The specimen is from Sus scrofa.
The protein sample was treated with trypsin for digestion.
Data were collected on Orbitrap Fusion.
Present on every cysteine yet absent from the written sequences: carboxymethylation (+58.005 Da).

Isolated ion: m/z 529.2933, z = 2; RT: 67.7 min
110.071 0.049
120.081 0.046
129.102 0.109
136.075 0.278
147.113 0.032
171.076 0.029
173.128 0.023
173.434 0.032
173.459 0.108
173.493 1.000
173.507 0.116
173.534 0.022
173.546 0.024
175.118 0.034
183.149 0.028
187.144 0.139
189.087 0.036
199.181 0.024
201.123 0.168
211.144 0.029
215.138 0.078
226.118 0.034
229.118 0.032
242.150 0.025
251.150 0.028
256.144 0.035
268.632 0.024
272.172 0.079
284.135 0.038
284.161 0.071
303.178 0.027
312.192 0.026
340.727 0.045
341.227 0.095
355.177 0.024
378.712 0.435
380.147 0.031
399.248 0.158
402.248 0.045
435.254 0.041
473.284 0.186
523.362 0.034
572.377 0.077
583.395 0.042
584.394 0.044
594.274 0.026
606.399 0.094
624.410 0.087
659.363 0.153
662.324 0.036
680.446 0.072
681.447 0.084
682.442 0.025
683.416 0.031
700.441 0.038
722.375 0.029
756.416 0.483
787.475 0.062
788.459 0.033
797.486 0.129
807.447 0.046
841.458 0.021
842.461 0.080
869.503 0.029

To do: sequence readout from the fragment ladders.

The neutral mass calculated from the precursor m/z 529.2933 and charge 2+ is 1056.572 Da.

Here is the y series, read from the C-terminus and starting from water plus a proton (19.018):
y1 175.118: +156.100 = R
y 303.178: +128.060 = a gap, perhaps Q, or A + G
y 402.248: +99.070 = V
y 473.284: +71.036 = A
y 659.363: +186.079 = W
y 756.416: +97.053 = P
y 869.503: +113.087 = L/I
Subtract the last y ion from the whole peptide (MH+): 188.08 = a gap, perhaps G + M, or S + T

Combined: [188.08 Da]LPWAV[128.060 Da]R. These steps give only the mass of each gap. Mass does not tell L from I, so L stands for either.

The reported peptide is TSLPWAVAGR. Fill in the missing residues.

188.08: TS, 188.080 by calculation
128.060: AG, 128.059 by calculation
The peptide's calculated mass is 1056.572 Da.

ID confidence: 99%
What each peak is: y7 (756.416), y7++ (378.712), y5 (473.284), y6 (659.363), b3-H2O (284.161), y4 (402.248), y8++ (435.254), b2 (189.087), y1 (175.118), y8 (869.503), b2-H2O (171.076), y3 (303.178), int(AVA) (242.150), int(PWA) (355.177)